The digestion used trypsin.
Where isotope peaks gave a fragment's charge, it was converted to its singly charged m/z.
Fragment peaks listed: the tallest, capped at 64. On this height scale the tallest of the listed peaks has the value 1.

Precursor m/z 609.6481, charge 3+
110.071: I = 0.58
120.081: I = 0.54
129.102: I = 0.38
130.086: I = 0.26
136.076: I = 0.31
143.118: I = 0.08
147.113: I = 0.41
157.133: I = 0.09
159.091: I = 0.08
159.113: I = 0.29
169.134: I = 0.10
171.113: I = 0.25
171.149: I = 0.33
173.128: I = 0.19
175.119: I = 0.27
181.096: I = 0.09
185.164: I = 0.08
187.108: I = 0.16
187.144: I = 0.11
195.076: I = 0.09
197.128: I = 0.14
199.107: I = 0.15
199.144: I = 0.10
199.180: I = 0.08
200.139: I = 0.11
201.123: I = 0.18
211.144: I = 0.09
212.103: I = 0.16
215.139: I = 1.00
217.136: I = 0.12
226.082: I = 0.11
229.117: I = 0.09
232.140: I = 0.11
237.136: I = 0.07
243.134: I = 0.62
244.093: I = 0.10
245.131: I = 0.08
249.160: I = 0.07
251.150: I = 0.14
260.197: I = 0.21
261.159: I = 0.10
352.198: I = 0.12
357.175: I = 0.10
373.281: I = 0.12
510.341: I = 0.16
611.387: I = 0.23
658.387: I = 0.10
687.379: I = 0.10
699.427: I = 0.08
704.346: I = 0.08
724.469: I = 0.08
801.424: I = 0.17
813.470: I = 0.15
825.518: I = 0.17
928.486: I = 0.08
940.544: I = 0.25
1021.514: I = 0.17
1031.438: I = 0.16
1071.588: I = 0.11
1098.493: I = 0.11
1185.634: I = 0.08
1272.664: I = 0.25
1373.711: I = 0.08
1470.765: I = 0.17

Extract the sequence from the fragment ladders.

With a charge of 3+, the precursor at m/z 609.6481 amounts to 1825.922 Da as a neutral molecule.

Starting from water plus a proton (19.018), the y series reads from the C-terminus:
y1 147.113: +128.095 = K
y2 260.197: +113.084 = L/I
y3 373.281: +113.084 = L/I
y4 510.341: +137.060 = H
y5 611.387: +101.046 = T
y6 724.469: +113.082 = L/I
y7 825.518: +101.049 = T
y8 940.544: +115.026 = D
y9 1071.588: +131.044 = M
y10 1185.634: +114.046 = N
y11 1272.664: +87.030 = S
y12 1373.711: +101.047 = T
y13 1470.765: +97.054 = P
Subtracting the last y ion from MH+: 356.16 = an unassigned stretch

With a proton (1.007) as the starting point, the b ladder from the N-terminus reads:
b2 243.134: +242.127 = a gap that may be E + L/I, or K + N (this step gives no order)
b3 357.175: +114.041 = N

So far the sequence reads (242.127 Da)NPTSNMDTLTHLLK, with masses in place of the unread parts. L is written for L/I.

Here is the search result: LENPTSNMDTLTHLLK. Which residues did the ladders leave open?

242.127: LE, 242.127 by calculation
Whole peptide: calculated 1825.924 Da, measured 1825.922.

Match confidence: 99%
Annotation:
Imm-H	110.071
y1-H2O	129.102
y1-NH3	130.086
y1	147.113
int(PT-CO)	171.113
int(PT-H2O)	181.096
y3(2+)	187.144
int(PT)	199.107
int(NP)	212.103
a2	215.139
int(EN-H2O)	226.082
b2	243.134
int(EN)	244.093
int(HL)	251.150
y2	260.197
int(LTH)	352.198
b3	357.175
y3	373.281
y4	510.341
y5	611.387
y6	724.469
y7	825.518
y8	940.544
y9	1071.588
y10	1185.634
y11	1272.664
y12	1373.711
y13	1470.765